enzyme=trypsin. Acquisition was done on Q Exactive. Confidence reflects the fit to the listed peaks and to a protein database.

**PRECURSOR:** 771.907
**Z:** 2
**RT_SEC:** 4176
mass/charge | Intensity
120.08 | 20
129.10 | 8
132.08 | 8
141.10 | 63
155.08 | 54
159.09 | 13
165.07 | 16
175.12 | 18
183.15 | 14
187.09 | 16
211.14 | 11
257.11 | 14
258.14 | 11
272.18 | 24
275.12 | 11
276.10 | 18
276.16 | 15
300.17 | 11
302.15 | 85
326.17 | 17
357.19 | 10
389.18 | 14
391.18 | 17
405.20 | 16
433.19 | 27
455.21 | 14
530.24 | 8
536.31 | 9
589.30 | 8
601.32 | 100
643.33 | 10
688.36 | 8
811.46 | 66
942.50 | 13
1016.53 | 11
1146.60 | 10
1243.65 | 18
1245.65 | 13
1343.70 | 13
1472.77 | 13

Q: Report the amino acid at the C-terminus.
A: Residue: lysine (K).

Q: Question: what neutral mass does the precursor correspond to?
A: 1541.799 Da, found by subtracting 1.00728 from the m/z and multiplying the difference by 2.

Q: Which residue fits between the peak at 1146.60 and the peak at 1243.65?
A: Observed 97.05, residue mass 97.05, matched to proline (P).

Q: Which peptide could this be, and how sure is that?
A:
1) LWPGFMPLPIDEK (very strong, 99%)

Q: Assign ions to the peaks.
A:
m/z 120.08: F immonium
m/z 129.10: y1-H2O
m/z 159.09: W immonium
m/z 258.14: y2-H2O
m/z 272.18: a2
m/z 276.16: y2
m/z 300.17: b2
m/z 302.15: internal-PGF
m/z 326.17: internal-PID
m/z 391.18: y3
m/z 455.21: internal-PIDE
m/z 530.24: internal-PGFMP
m/z 536.31: internal-PLPID
m/z 601.32: b5
m/z 811.46: y7
m/z 942.50: b8
m/z 1146.60: y10
m/z 1243.65: y11

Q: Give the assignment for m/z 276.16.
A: Peak m/z 276.16 -> y2: the last 2 residues (EK), charge 1+.

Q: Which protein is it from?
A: Trypsin domain/PDZ (TPE_2201, S5ZWC2, Treponema pedis), residues 403 to 415.

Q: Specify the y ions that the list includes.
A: y2, y3, y7, y10 and y11.

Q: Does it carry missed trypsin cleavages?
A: Zero missed sites.